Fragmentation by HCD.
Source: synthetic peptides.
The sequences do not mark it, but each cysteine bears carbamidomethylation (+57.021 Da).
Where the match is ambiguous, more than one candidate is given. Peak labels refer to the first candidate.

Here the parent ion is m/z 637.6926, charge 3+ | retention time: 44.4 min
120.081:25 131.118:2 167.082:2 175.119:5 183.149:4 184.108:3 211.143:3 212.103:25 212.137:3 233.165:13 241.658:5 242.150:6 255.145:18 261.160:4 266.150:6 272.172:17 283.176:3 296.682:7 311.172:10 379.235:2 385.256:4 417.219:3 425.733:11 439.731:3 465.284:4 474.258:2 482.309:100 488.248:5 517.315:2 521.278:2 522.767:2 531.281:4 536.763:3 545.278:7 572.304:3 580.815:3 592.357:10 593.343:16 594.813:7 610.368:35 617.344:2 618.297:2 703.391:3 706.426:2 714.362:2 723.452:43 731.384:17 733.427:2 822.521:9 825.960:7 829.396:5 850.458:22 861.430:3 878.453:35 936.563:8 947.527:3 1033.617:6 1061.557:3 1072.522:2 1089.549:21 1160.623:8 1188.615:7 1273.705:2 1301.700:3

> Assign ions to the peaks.
y1 = 175.119 | y2 = 272.172 | y3 = 385.256 | y4 = 482.309 | y4(2+) = 241.658 | y5 = 610.368 | y6 = 723.452 | y7 = 822.521 | y8 = 936.563 | y9 = 1033.617 | y9(2+) = 517.315 | y14(2+) = 825.960 | b2 = 261.160 | b5 = 617.344 | b6 = 731.384 | b7 = 878.453 | b7(2+) = 439.731 | b9 = 1089.549 | b9(2+) = 545.278 | b10 = 1188.615 | b10(2+) = 594.813 | b11 = 1301.700 | y2-NH3 = 255.145 | y4-NH3 = 465.284 | y5-NH3 = 593.343 | y6-NH3 = 706.426 | b6-NH3 = 714.362 | b7-NH3 = 861.430 | b9-NH3 = 1072.522 | b9-NH3(2+) = 536.763 | a2 = 233.165 | a6 = 703.391 | a7 = 850.458 | a9 = 1061.557 | a10 = 1160.623 | a11 = 1273.705 | PL-CO internal = 183.149 | PN-CO internal = 184.108 | PL internal = 211.143 | PN internal = 212.103 | LQ internal = 242.150 | PNV internal = 311.172 | imm(F) = 120.081

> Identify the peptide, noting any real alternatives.
FLARENFPNVLQPLPR - very high

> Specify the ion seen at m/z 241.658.
mz=241.658; ion=y4(2+); description=the last 4 residues (PLPR), charge 2+

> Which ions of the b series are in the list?
b2, b5, b6, b7, b9, b10 and b11.